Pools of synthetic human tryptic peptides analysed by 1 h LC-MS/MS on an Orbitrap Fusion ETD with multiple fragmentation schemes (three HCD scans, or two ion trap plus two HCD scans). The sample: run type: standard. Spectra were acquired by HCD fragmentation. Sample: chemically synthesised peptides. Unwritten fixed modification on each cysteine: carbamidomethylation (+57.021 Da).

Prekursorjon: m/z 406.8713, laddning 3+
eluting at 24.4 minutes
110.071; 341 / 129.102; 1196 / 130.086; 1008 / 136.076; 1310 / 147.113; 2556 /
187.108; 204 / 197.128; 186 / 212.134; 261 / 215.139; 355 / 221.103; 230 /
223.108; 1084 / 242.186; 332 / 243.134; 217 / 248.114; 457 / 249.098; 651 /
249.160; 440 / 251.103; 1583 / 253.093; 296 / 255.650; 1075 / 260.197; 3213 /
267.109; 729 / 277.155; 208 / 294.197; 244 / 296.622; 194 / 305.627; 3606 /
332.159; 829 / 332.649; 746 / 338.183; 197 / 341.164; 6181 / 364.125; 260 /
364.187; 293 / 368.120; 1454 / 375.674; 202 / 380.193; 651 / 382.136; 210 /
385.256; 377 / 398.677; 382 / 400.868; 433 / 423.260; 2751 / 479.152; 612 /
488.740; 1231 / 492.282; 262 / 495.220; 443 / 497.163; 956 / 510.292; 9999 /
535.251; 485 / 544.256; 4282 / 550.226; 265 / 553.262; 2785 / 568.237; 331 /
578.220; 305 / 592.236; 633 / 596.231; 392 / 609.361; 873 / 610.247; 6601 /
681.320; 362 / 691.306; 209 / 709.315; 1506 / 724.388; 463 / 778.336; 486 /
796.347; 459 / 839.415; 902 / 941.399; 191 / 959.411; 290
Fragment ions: y1 147.113, y2 260.197, y3 423.260, y3++ 212.134, y4 510.292, y4++ 255.650, y5 609.361, y6 724.388, y7 839.415, y8++ 488.740, y9++ 553.262, b2 243.134, b3 380.193, b4 495.220, b4++ 248.114, b5 610.247, b5++ 305.627, b6 709.315, b7 796.347, b7++ 398.677, b8 959.411, y1-H2O 129.102, y1-NH3 130.086, y2-H2O 242.186, y4-H2O 492.282, y9-H2O++ 544.256, b5-H2O 592.236, b5-H2O++ 296.622, b6-H2O 691.306, b7-H2O 778.336, b8-H2O 941.399, a2 215.139, a6 681.320, p-H2O+++ 400.868, int VS 187.108, int SY-CO 223.108, int EH-H2O 249.098, int YL-CO 249.160, int SY 251.103, int HD 253.093, int EH 267.109, int YL 277.155, int EHD-H2O 364.125, int SYL 364.187, int HDD 368.120, int EHD 382.136, int EHDD 497.163, imm H 110.071, imm Y 136.076
What it could be:
* LEHDDVSYLK: high, 99%
Modifications: none; Chemical formula: C54H83N13O19; Theoretical neutral mass: 1217.5928 Da; Matched intensity: 84%; Bond coverage: 9 of 9